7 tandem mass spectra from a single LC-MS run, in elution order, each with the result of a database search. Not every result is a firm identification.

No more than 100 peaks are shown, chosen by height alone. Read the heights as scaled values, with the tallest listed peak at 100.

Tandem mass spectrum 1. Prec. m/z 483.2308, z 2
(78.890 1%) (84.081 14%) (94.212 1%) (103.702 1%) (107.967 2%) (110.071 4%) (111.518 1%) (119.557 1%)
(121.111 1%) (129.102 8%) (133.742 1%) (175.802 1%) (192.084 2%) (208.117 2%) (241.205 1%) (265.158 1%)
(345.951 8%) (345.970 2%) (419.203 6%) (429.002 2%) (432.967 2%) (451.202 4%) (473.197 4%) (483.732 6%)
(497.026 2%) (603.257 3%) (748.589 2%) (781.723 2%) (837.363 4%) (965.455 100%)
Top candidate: unidentified

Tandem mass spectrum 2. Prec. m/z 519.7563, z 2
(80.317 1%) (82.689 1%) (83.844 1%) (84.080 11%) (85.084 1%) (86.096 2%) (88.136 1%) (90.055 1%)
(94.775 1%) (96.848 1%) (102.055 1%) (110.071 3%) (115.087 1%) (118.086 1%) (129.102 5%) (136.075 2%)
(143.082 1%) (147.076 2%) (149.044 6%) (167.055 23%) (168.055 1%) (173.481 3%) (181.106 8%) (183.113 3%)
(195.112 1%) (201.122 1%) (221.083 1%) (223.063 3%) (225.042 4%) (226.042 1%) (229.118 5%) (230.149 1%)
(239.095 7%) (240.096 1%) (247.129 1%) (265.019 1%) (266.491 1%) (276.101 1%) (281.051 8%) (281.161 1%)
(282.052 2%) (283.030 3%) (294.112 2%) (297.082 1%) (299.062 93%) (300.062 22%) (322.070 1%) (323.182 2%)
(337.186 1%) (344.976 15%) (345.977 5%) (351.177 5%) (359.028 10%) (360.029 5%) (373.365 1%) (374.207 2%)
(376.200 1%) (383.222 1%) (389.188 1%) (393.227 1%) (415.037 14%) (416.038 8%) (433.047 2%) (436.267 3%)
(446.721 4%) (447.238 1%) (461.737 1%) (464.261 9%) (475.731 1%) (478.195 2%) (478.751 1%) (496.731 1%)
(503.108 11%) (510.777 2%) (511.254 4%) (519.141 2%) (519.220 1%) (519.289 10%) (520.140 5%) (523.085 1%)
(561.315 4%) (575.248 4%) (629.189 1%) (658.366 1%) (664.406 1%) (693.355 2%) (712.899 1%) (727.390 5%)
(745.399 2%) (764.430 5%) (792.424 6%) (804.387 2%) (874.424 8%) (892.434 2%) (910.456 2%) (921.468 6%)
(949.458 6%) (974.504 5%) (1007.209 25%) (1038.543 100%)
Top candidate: AAAHLPPSM[Oxidation]GA
Probability: 90%
Alternative assignments: -
PTMs: oxidation on M9
Organism: Homo sapiens
Assignments: {"86.096": "immonium L/I", "90.055": "y1", "110.071": "immonium H", "115.087": "a2", "143.082": "b2", "147.076": "y2", "276.101": "y3-H2O", "281.161": "b6²⁺", "294.112": "y3", "323.182": "a4", "351.177": "b4", "436.267": "a5", "446.721": "b9²⁺", "464.261": "b5", "478.195": "y5", "511.254": "y6-CH4SO", "561.315": "b6", "575.248": "y6", "658.366": "b7", "727.390": "b8-H2O", "745.399": "b8", "874.424": "b9-H2O", "892.434": "b9", "949.458": "b10"}

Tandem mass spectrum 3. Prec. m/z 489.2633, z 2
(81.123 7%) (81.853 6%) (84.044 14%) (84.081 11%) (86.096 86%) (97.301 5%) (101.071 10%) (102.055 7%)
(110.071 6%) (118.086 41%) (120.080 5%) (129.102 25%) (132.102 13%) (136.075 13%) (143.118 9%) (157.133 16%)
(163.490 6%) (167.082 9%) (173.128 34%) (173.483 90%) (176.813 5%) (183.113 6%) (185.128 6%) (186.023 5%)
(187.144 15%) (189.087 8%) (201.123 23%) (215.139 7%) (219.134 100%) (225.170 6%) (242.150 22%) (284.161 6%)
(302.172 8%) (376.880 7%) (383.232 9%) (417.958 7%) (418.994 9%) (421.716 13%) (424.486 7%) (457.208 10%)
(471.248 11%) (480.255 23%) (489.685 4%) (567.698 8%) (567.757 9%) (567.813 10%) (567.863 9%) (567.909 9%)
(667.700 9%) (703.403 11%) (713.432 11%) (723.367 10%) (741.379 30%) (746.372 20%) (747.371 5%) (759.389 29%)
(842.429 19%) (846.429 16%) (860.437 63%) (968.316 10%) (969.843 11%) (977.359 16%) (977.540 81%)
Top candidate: unidentified

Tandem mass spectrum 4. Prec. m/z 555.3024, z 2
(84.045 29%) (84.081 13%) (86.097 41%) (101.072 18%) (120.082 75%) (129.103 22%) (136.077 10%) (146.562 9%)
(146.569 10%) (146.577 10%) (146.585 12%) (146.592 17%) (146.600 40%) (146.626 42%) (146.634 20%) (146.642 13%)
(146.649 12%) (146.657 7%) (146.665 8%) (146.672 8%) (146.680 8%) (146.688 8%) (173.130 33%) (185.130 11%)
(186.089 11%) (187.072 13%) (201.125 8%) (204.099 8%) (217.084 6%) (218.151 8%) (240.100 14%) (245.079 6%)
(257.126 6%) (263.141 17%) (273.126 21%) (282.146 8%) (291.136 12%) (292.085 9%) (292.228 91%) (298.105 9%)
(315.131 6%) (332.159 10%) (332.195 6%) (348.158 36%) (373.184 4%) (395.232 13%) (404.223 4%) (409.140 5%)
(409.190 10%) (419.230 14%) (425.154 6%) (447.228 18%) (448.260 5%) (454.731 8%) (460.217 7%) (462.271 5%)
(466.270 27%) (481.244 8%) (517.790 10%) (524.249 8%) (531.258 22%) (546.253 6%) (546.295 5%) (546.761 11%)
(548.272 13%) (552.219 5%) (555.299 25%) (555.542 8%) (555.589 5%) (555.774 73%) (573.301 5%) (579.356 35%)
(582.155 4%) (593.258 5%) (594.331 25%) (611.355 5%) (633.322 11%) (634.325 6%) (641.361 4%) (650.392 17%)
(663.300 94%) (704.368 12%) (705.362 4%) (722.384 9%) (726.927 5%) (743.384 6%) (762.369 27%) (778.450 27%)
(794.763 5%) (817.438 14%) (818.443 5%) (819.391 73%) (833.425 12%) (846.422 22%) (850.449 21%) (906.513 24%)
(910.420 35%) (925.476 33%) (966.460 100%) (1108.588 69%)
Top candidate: LAPPSLAQQQG
Probability: 98%
Alternative assignments: -
PTMs: none
Organism: Homo sapiens
Assignments: {"84.045": "immonium Q-NH3", "86.097": "immonium L/I", "101.072": "immonium Q", "185.130": "b2", "186.089": "y2-H2O", "187.072": "y2-NH3", "204.099": "y2", "315.131": "y3-NH3", "332.159": "y3", "448.260": "b5-H2O", "460.217": "y4", "466.270": "b5", "531.258": "y5", "546.295": "precursor-H2O²⁺", "579.356": "b6", "650.392": "b7", "778.450": "b8", "906.513": "b9", "925.476": "y9"}

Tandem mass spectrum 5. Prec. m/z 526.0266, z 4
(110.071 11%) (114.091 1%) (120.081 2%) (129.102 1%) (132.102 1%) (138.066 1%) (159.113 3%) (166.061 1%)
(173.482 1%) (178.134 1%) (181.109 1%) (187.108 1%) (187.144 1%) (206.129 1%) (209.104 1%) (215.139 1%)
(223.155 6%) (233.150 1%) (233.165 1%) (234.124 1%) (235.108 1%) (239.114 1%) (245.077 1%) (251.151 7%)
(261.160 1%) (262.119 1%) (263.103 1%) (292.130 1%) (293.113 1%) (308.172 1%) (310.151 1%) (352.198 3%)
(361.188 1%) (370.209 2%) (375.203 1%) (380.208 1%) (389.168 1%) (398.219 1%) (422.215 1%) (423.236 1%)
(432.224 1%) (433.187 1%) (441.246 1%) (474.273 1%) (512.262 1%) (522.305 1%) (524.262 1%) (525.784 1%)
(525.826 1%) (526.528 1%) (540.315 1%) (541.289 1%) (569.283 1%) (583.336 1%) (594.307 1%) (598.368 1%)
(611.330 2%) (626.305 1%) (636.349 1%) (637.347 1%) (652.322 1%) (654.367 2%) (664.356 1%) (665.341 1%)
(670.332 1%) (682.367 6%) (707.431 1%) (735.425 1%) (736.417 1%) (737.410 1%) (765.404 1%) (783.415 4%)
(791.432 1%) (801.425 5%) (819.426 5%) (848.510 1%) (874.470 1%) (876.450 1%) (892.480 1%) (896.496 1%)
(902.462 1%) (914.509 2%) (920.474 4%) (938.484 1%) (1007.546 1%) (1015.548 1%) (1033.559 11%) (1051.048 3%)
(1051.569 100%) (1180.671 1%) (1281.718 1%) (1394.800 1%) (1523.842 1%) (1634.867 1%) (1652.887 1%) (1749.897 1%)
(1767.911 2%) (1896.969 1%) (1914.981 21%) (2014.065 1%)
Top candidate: SVFDEELTNTSKKALKQY
Probability: 60%
Alternative assignments: -
Assignments: {"120.081": "immonium F", "159.113": "a2", "187.108": "b2", "292.130": "y2-H2O", "293.113": "y2-NH3", "1007.546": "y17²⁺", "1051.048": "precursor²⁺", "1180.671": "y10", "1281.718": "y11", "1394.800": "y12", "1523.842": "y13", "1634.867": "y14-H2O", "1652.887": "y14", "1749.897": "y15-H2O", "1767.911": "y15", "1896.969": "y16-H2O", "1914.981": "y16", "2014.065": "y17"}
Looks chimeric with: HLFNVAHTL, charge 2, m/z 526.29; its peaks: y1 132.102, y2 233.150, b2 251.151, y3 370.209, b3 398.219, y4 441.246, b4 512.262, y5 540.315, b5 611.330, b6 682.367, y7 801.425, b7 819.426, y8 914.509, b8 920.474

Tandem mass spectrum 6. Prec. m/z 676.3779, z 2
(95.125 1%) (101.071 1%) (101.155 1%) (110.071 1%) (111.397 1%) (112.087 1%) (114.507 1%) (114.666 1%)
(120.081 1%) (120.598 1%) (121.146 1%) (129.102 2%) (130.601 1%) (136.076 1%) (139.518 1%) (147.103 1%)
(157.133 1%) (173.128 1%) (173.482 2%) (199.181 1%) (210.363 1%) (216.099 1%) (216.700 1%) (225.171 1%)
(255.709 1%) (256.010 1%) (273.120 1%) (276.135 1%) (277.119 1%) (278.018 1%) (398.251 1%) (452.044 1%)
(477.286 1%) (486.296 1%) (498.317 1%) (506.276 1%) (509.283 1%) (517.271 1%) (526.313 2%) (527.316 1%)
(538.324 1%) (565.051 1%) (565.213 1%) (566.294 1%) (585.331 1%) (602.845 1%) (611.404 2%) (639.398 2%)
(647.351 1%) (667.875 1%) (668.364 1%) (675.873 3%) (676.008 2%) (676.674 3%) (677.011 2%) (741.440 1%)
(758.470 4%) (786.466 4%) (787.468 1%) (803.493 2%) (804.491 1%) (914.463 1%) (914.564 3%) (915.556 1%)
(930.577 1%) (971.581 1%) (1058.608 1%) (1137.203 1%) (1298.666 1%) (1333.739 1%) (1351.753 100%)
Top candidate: RLQQLFKGSQF
Probability: 90%
Alternative assignments: -
PTMs: none
Organism: Homo sapiens
Assignments: {"101.071": "immonium Q", "112.087": "immonium R-NH3", "120.081": "immonium F", "276.135": "y2-H2O", "277.119": "y2-NH3", "398.251": "b3", "477.286": "b8-H2O²⁺", "486.296": "b8²⁺", "498.317": "a4", "509.283": "b4-NH3", "526.313": "b4", "527.316": "b4+i", "566.294": "y5", "585.331": "b10-NH3²⁺", "639.398": "b5", "667.875": "precursor-NH3²⁺", "758.470": "a6", "786.466": "b6", "787.468": "b6+i", "914.564": "b7", "971.581": "b8", "1058.608": "b9", "1351.753": "precursor"}

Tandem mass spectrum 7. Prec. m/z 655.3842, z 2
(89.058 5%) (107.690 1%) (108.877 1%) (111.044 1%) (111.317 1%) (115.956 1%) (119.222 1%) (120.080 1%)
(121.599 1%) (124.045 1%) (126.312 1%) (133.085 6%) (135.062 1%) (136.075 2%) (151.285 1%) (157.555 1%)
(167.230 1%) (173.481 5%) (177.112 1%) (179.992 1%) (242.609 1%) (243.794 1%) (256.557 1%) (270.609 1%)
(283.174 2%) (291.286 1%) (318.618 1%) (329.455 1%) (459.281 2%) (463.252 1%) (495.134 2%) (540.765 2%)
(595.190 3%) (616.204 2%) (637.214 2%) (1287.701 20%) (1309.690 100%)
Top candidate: no confident match

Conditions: The sample is from Homo sapiens. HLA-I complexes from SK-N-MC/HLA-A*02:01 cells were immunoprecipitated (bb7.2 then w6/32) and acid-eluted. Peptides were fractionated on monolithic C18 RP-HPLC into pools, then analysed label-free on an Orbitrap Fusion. Peptides analyzed as is, no protease digest. MS/MS acquired on Orbitrap Fusion.